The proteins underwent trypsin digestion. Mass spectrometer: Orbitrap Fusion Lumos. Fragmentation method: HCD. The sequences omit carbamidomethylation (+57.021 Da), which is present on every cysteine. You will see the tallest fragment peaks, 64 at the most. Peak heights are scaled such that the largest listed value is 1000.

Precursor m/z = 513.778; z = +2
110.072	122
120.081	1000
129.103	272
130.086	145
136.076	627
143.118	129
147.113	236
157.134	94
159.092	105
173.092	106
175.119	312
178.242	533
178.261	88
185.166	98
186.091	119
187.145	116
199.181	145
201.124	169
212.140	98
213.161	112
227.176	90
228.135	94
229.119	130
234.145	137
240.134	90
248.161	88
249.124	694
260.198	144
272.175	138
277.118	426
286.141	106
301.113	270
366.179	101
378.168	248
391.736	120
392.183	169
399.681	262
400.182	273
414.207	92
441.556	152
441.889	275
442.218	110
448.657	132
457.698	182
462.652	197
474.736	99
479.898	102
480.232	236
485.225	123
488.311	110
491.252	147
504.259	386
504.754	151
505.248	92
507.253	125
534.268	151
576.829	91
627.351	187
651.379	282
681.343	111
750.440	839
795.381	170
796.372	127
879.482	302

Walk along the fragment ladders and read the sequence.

Precursor m/z = 513.778, charge = 2+, neutral mass = 1025.541 Da.

y ions: C-terminus first, starting mass water plus a proton (19.018):
y1 147.113: +128.095 = K
y2 260.198: +113.085 = L/I
y4 488.311: +228.113 = a gap that could be D + L/I, or E + V, or M + P
y5 651.379: +163.068 = Y
y6 750.440: +99.061 = V
y7 879.482: +129.042 = E
From: last y ion; to: whole peptide (MH+); difference: 147.07 = F

These singly charged ions give only part of the sequence: FEVY(228.113 Da)LK. Each L may be isoleucine.

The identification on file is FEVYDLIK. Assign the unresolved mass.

Gap 228.113 -> DL (228.111)
Total: 1025.543 Da calculated, 1025.541 Da from the precursor.

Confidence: 0.99
Assignments:
mz,ion
120.08,imm. F
129.10,y1-18
130.09,y1-17
136.08,imm. Y
147.11,y1
249.12,a2
260.20,y2
277.12,b2
378.17,int. VYD
392.18,int. EVY
488.31,y4
491.25,int. VYDL
651.38,y5
750.44,y6
879.48,y7